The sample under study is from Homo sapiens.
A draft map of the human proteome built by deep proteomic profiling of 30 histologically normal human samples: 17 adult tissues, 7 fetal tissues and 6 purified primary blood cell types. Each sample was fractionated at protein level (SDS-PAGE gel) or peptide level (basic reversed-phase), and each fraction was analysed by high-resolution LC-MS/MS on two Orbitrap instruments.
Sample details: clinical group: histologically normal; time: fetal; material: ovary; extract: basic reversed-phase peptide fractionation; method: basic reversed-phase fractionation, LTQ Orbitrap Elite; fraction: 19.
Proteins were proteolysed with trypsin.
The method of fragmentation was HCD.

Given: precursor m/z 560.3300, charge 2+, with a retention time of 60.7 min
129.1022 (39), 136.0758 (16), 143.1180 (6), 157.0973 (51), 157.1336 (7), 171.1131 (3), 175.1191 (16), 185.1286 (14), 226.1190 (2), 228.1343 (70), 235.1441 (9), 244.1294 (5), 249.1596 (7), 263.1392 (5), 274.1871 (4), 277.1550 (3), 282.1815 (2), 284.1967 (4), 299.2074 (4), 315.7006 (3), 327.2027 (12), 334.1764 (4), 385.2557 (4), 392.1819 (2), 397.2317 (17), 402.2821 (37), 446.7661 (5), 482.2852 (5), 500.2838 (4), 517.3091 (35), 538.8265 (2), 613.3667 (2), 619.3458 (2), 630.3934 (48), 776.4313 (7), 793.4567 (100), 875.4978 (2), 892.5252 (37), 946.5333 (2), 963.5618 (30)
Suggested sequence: (carb)-LAVYIDKVR
Certainty: secure
Mods: carbamylation on the N-terminus | Formula: C51H86N14O14 | Monoisotopic mass: 1118.6448 Da | Protein's organism: Homo sapiens | Order not fixed by the main ion series: none
Peak assignments: 175.1191 = y(1); 274.1871 = y(2); 402.2821 = y(3); 517.3091 = y(4); 630.3934 = y(5); 315.7006 = y(5)(2+); 793.4567 = y(6); 397.2317 = y(6)(2+); 892.5252 = y(7); 446.7661 = y(7)(2+); 963.5618 = y(8); 482.2852 = y(8)(2+); 157.0973 = b(1); 228.1343 = b(2); 327.2027 = b(3); 385.2557 = y(3)-NH3; 500.2838 = y(4)-NH3; 613.3667 = y(5)-NH3; 776.4313 = y(6)-NH3; 875.4978 = y(7)-NH3; 946.5333 = y(8)-NH3; 129.1022 = a(1); 299.2074 = a(3); 143.1180 = internal AV-CO; 171.1131 = internal AV; 235.1441 = internal VY-CO; 244.1294 = internal DK; 249.1596 = internal YI-CO; 263.1392 = internal VY; 277.1550 = internal YI; 334.1764 = internal AVY; 392.1819 = internal YID; 136.0758 = immonium Y